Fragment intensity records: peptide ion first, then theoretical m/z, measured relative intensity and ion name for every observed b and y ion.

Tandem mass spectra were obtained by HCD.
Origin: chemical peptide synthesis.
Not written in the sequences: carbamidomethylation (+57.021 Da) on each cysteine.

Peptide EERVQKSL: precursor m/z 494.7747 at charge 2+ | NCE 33
132.10 : 22 "y1" / 219.13 : 59 "y2" / 347.23 : 16 "y3" / 415.19 : 11 "b3" / 429.23 : 77 "b7^2" / 430.25 : 9 "y7^2" / 514.26 : 19 "b4" / 642.32 : 69 "b5" / 770.42 : 100 "b6" / 857.45 : 10 "b7" /
859.50 : 6 "y7"

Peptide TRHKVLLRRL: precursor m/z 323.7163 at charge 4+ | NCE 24
198.11 : 13 "b3^2" / 258.16 : 18 "b2" / 262.16 : 32 "b4^2" / 279.20 : 6 "y4^2" / 299.88 : 12 "y7^3" / 311.69 : 8 "b5^2" / 335.74 : 26 "y5^2" / 345.57 : 22 "y8^3" / 368.23 : 2 "b6^2" / 385.27 : 100 "y6^2" /
395.21 : 14 "b3" / 397.60 : 9 "y9^3" / 449.32 : 54 "y7^2" / 517.85 : 2 "y8^2" / 523.31 : 3 "b4"

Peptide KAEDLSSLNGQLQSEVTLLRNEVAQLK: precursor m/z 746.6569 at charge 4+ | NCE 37
147.11 : 37 "y1" / 200.14 : 6 "b2" / 260.20 : 57 "y2" / 279.15 : 1 "b5^2" / 322.67 : 1 "b6^2" / 329.18 : 20 "b3" / 366.18 : 2 "b7^2" / 388.26 : 18 "y3" / 422.72 : 1 "b8^2" / 444.21 : 28 "b4" /
459.29 : 36 "y4" / 479.28 : 4 "y8^2" / 479.75 : 3 "b9^2" / 508.26 : 23 "b10^2" / 535.82 : 6 "y9^2" / 557.29 : 42 "b5" / 592.36 : 9 "y10^2" / 628.83 : 5 "b12^2" / 642.89 : 33 "y11^2" / 644.33 : 26 "b6" /
687.40 : 2 "y6" / 692.42 : 31 "y12^2" / 731.36 : 63 "b7" / 756.94 : 28 "y13^2" / 800.46 : 100 "y14^2" / 801.45 : 41 "y7" / 809.42 : 4 "b22^3" / 844.44 : 43 "b8" / 847.47 : 10 "y23^3" / 864.49 : 58 "y15^2" /
921.03 : 40 "y16^2" / 957.55 : 11 "y8" / 958.48 : 14 "b9" / 985.06 : 4 "y17^2" / 1013.57 : 9 "y18^2" / 1015.51 : 13 "b10" / 1070.63 : 13 "y9" / 1143.56 : 21 "b11" / 1183.72 : 5 "y10" / 1256.65 : 4 "b12" /
1270.71 : 3 "y23^2" / 1284.76 : 16 "y11" / 1383.83 : 6 "y12" / 1512.87 : 2 "y13" / 1599.91 : 7 "y14" / 1727.96 : 1 "y15"

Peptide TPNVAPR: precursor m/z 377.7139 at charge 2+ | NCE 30
175.12 : 16 "y1" / 199.11 : 14 "b2" / 272.17 : 18 "y2" / 313.15 : 3 "b3" / 327.19 : 67 "y6^2" / 343.21 : 45 "y3" / 412.22 : 1 "b4" / 442.28 : 47 "y4" / 556.32 : 100 "y5" / 653.37 : 15 "y6"

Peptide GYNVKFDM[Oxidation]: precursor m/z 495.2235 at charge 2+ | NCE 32
166.05 : 49 "y1" / 221.09 : 50 "b2" / 281.08 : 35 "y2" / 335.14 : 31 "b3" / 428.15 : 48 "y3" / 556.24 : 100 "y4" / 655.31 : 64 "y5" / 769.35 : 98 "y6"

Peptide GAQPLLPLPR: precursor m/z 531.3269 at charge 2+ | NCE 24
129.07 : 11 "b2" / 257.12 : 19 "b3" / 272.17 : 3 "y2" / 354.18 : 2 "b4" / 403.27 : 34 "y7^2" / 467.30 : 3 "y8^2" / 482.31 : 31 "y4" / 580.35 : 9 "b6" / 595.39 : 8 "y5" / 708.48 : 4 "y6" /
805.53 : 100 "y7"

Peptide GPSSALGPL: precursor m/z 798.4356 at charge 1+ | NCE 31
155.08 : 42 "b2" / 229.15 : 100 "y2" / 242.11 : 30 "b3" / 286.18 : 29 "y3" / 400.18 : 47 "b5" / 513.27 : 55 "b6" / 570.29 : 51 "b7"

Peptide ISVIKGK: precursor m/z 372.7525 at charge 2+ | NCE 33
147.11 : 65 "y1" / 201.12 : 21 "b2" / 204.13 : 24 "y2" / 272.69 : 3 "y5^2" / 300.19 : 9 "b3" / 316.21 : 4 "y6^2" / 332.23 : 50 "y3" / 445.31 : 37 "y4" / 544.38 : 30 "y5" / 631.41 : 100 "y6"

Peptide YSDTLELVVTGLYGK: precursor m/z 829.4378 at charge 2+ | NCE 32
147.11 : 31 "y1" / 204.13 : 29 "y2" / 251.10 : 29 "b2" / 366.13 : 15 "b3" / 367.20 : 62 "y3" / 467.18 : 18 "b4" / 480.28 : 11 "y4" / 537.30 : 45 "y5" / 580.26 : 18 "b5" / 638.35 : 66 "y6" /
709.30 : 17 "b6" / 737.42 : 78 "y7" / 836.49 : 65 "y8" / 949.57 : 65 "y9" / 1078.61 : 100 "y10" / 1191.70 : 27 "y11" / 1407.77 : 13 "y13"

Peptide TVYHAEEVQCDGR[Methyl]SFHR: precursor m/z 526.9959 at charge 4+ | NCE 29
175.12 : 18 "y1" / 201.12 : 22 "b2" / 351.17 : 2 "b6^2" / 387.21 : 34 "y6^2" / 392.85 : 6 "y9^3" / 415.69 : 9 "b7^2" / 444.73 : 12 "y7^2" / 501.25 : 3 "b4" / 524.74 : 76 "y8^2" / 572.28 : 3 "b5" /
581.27 : 36 "y14^3" / 588.77 : 100 "y9^2" / 635.62 : 81 "y15^3" / 638.30 : 24 "y10^2" / 668.64 : 13 "y16^3" / 701.33 : 12 "b6" / 702.83 : 14 "y11^2" / 767.35 : 22 "y12^2" / 802.87 : 78 "y13^2" / 830.37 : 41 "b7" /
871.39 : 3 "y14^2" / 929.44 : 9 "b8"

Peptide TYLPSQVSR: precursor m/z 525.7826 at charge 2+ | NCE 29
175.12 : 1 "y1" / 262.15 : 1 "y2" / 265.12 : 60 "b2" / 337.19 : 25 "y6^2" / 361.22 : 1 "y3" / 378.20 : 5 "b3" / 393.73 : 13 "y7^2" / 489.28 : 2 "y4" / 576.31 : 7 "y5" / 673.36 : 100 "y6" /
786.45 : 23 "y7"

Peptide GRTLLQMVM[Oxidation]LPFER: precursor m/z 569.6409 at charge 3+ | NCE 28
175.12 : 4 "y1" / 271.18 : 2 "b5^2" / 274.64 : 16 "y4^2" / 304.16 : 1 "y2" / 331.19 : 5 "y5^2" / 335.21 : 13 "b6^2" / 400.73 : 21 "b7^2" / 404.70 : 4 "y6^2" / 428.26 : 5 "b4" / 450.26 : 11 "b8^2" /
451.23 : 4 "y3" / 454.24 : 6 "y7^2" / 519.76 : 2 "y8^2" / 523.78 : 14 "b9^2" / 541.35 : 16 "b5" / 548.28 : 100 "y4" / 661.37 : 38 "y5" / 669.40 : 47 "b6" / 800.44 : 52 "b7" / 808.40 : 72 "y6" /
899.51 : 14 "b8" / 907.47 : 17 "y7" / 1038.51 : 10 "y8" / 1046.55 : 12 "b9" / 1159.63 : 4 "b10"

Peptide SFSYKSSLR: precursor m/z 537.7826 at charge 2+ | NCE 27
175.12 : 10 "y1" / 235.11 : 40 "b2" / 288.20 : 2 "y2" / 295.68 : 5 "y5^2" / 322.14 : 22 "b3" / 375.24 : 7 "y3" / 377.22 : 10 "y6^2" / 420.73 : 100 "y7^2" / 462.27 : 52 "y4" / 494.27 : 24 "y8^2" /
590.36 : 44 "y5" / 613.30 : 2 "b5" / 700.33 : 3 "b6" / 753.43 : 32 "y6" / 840.46 : 71 "y7" / 900.45 : 2 "b8"